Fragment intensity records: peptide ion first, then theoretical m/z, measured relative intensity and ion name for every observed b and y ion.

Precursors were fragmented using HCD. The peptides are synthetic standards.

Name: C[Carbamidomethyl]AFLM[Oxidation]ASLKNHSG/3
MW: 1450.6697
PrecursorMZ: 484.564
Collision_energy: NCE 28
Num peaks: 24
163.071 249 y2+
232.075 669 b2+
271.638 20 y5++
300.130 111 y3+
328.180 29 y6++
371.696 62 y7++
379.143 331 b3+
407.214 91 y8++
414.173 140 y4+
480.732 608 y9++
492.228 134 b4+
519.759 17 b9++
537.274 751 y10++
542.268 214 y5+
610.808 999 y11++
639.263 51 b5+
645.310 34 b11++
646.327 377 y12++
655.352 167 y6+
710.300 18 b6+
742.384 260 y7+
813.421 350 y8+
960.457 148 y9+
1073.541 15 y10+

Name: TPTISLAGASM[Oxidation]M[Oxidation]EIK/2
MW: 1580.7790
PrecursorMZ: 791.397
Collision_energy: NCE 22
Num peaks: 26
147.113 123 y1+
199.108 112 b2+
260.197 73 y2+
300.155 104 b3+
389.239 17 y3+
413.239 329 b4+
500.271 229 b5+
536.275 54 y4+
613.356 205 b6+
641.823 20 y12++
683.310 122 y5+
684.393 406 b7+
692.347 119 y13++
740.873 181 y14++
741.414 114 b8+
770.342 244 y6+
812.451 127 b9+
841.379 165 y7+
898.401 999 y8+
969.438 756 y9+
1082.522 264 y10+
1169.554 735 y11+
1282.638 135 y12+
1322.597 74 b13+
1383.686 116 y13+
1435.681 114 b14+

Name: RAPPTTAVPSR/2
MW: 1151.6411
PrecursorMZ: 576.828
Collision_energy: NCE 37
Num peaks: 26
175.119 548 y1+
228.146 425 b2+
262.151 25 y2+
262.153 25 b5++
312.677 12 b6++
325.198 9 b3+
348.195 24 b7++
359.204 238 y3+
397.730 10 b8++
414.732 113 y8++
446.256 8 b9++
458.272 56 y4+
463.259 627 y9++
498.777 8 y10++
523.299 40 b5+
529.309 76 y5+
624.346 96 b6+
630.357 99 y6+
695.383 331 b7+
731.405 86 y7+
794.452 503 b8+
828.457 294 y8+
891.505 9 b9+
925.510 999 y9+
978.537 152 b10+
996.547 451 y10+